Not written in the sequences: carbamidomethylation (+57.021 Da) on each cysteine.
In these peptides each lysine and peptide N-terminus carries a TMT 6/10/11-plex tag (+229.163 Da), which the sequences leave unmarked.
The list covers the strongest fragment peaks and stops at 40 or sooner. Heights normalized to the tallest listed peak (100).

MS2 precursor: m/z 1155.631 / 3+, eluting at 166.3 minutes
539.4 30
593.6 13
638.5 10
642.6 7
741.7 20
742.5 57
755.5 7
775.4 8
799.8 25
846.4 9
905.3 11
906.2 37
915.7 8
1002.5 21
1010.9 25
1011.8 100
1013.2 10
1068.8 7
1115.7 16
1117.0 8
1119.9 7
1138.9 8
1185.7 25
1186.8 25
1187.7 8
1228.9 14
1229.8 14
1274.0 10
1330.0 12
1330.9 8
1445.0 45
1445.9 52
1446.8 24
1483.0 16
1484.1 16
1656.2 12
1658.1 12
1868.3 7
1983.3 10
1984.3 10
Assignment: VLLSICSLLTDPNPDDPLSPEIAHVYK [almost certain, 99%]
Explained intensity: 44% | Bonds covered: 15 of 26 | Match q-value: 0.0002 | From protein: Ubiquitin-conjugating enzyme E2 4 (PAPYR_2029, A0ABQ8UQM1) | Location: 103-129 | Protein's organism: Paratrimastix pyriformis | Measured neutral mass: 3463.871 Da
Matched peaks: 539.4 (y2), 593.6 (y8²⁺), 638.5 (y3), 642.6 (b4), 755.5 (b5), 775.4 (y4), 799.8 (y12²⁺), 846.4 (y5), 915.7 (b6), 1010.9 (y16²⁺), 1068.8 (y17²⁺), 1115.7 (b8), 1185.7 (y8), 1228.9 (b9), 1330.0 (b10), 1330.9 (b10 isotope), 1445.0 (b11), 1483.0 (y11), 1484.1 (y11 isotope), 1656.2 (b13), 1868.3 (b15), 1983.3 (b16), 1984.3 (b16 isotope)

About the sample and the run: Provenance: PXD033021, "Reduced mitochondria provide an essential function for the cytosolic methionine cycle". Biological source: Paratrimastix pyriformis. Sample conditions: material: cells; tmt channels: differential centrifugation subcellular fractions (LOPIT). Enzyme used for proteolysis: trypsin. Fragmentation: CID; instrument: Orbitrap Fusion. The fragment scans are low resolution (about ±0.5 m/z).